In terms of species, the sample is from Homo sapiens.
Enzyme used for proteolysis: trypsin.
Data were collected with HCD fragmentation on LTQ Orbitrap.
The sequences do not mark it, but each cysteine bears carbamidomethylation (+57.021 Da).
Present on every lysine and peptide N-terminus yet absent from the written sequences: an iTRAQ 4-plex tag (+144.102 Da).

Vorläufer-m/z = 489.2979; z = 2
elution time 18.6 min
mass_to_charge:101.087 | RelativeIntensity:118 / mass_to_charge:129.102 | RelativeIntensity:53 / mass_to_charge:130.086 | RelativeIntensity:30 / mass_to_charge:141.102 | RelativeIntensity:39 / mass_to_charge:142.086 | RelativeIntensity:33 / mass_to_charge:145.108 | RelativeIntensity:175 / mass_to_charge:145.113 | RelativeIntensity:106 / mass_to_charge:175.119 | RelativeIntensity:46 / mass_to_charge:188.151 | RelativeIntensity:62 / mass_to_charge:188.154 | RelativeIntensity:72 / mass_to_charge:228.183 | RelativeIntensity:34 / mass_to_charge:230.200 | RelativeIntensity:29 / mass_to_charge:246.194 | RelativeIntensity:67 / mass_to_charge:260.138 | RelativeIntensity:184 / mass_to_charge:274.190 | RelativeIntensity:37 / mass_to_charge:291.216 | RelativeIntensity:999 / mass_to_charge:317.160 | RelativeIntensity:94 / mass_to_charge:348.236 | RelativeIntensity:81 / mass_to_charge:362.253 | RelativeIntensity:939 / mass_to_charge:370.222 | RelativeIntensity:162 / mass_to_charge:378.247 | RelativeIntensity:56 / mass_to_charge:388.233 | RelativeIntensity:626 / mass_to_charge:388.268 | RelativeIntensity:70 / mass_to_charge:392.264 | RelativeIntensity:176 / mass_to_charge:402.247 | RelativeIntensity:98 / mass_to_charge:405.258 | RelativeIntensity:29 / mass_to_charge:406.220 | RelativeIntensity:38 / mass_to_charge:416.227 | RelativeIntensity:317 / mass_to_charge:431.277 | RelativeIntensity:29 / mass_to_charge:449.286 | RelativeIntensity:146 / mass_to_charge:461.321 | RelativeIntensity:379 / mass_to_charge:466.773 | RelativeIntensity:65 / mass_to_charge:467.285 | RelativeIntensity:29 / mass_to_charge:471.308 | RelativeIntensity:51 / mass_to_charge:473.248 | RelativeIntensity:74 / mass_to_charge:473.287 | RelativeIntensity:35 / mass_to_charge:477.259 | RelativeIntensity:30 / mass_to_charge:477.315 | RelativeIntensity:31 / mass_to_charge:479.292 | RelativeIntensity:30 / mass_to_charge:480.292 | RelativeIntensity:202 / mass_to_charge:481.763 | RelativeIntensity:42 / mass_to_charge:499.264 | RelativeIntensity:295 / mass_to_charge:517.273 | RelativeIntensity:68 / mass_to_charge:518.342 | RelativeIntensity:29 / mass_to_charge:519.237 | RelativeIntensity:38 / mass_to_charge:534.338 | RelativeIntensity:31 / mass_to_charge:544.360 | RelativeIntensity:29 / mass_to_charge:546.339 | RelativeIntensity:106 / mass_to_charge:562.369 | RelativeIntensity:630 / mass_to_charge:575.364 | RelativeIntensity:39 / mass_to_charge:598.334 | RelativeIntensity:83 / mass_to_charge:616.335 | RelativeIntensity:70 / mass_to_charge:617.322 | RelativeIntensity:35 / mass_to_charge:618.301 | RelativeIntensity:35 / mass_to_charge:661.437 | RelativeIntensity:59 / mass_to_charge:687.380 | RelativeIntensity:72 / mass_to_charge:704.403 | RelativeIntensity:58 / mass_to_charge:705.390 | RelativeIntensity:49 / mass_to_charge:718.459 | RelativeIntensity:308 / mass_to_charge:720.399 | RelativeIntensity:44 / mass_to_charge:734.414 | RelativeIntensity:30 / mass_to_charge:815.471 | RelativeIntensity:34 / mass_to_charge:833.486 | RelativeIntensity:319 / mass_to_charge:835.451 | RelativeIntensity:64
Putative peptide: DGVTVAK, probability 99%
Chemical formula: C37[13C]6H76N10[15N]2O13 | Calculated mass: 976.5797 Da | Precursor error: +1.6 ppm | Bonds covered: 6 of 6 | Protein: 60 kDa heat shock protein, mitochondrial (HSPD1, P10809) | Residues: 76-82 | Residues the ladder does not order: none
Peak annotations:
* 260.138 = b1
* 274.190 = y1-NH3
* 291.216 = y1
* 317.160 = b2
* 362.253 = y2
* 388.233 = a3
* 416.227 = b3
* 461.321 = y3
* 480.292 = parent-H2O^2
* 499.264 = b4-H2O
* 517.273 = b4
* 544.360 = y4-H2O
* 562.369 = y4
* 598.334 = b5-H2O
* 661.437 = y5
* 687.380 = b6
* 718.459 = y6